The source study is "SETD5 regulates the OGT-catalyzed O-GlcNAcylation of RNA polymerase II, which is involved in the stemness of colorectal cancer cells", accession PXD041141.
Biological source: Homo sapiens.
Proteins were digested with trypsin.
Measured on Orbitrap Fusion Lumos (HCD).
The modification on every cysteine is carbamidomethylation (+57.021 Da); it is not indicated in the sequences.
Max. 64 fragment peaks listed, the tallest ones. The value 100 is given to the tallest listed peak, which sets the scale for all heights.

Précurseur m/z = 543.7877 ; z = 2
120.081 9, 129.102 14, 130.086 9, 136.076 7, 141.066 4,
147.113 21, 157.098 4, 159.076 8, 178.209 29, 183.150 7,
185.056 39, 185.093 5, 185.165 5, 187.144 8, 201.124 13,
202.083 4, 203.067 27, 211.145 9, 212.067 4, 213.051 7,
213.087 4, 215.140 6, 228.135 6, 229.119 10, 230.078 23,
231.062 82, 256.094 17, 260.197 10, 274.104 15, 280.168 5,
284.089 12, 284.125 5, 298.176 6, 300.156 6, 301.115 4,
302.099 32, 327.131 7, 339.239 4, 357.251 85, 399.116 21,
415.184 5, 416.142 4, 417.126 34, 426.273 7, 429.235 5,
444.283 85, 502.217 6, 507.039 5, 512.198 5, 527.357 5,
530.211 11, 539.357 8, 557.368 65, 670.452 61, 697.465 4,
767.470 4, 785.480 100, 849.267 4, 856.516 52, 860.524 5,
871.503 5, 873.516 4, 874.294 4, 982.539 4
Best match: DN(deam)ADLLSPLK
Estimated confidence: probable, 95%
PTMs: deamidation on N2; Molecular formula: C47H79N11O18; Error: +0.4 ppm; Cleavages seen: 8 of 9; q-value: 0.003; Protein: Histone-lysine N-methyltransferase SETD5 (SETD5, Q9C0A6); Species: Homo sapiens; Measured neutral mass: 1085.561 Da; Residues the ladder does not order: D1-N2
Annotation: y1 +K at 147.113, y2 +L at 260.197, y3 +P at 357.251, y4 +S at 444.283, y5 +L at 557.368, y6 +L at 670.452, y7 +D at 785.480, y8 +A at 856.516, b2 +DN(deam) at 231.062, b3 +A at 302.099, b4 +D at 417.126, b5 +L at 530.211, y1-H2O at 129.102, y1-NH3 at 130.086, y3-H2O at 339.239, y4-H2O at 426.273, y5-H2O at 539.357, y7-H2O at 767.470, b2-H2O at 213.051, b3-H2O at 284.089, b4-H2O at 399.116, b5-H2O at 512.198, a2 at 203.067, a3 at 274.104, a5 at 502.217, int SP-CO at 157.098, int PL-CO at 183.150, int SP at 185.093, int LS at 201.124, int PL at 211.145, int DL at 229.119, int LSP-H2O at 280.168, int LSP at 298.176, int ADL at 300.156, int N(deam)ADL at 415.184, int DLLS at 429.235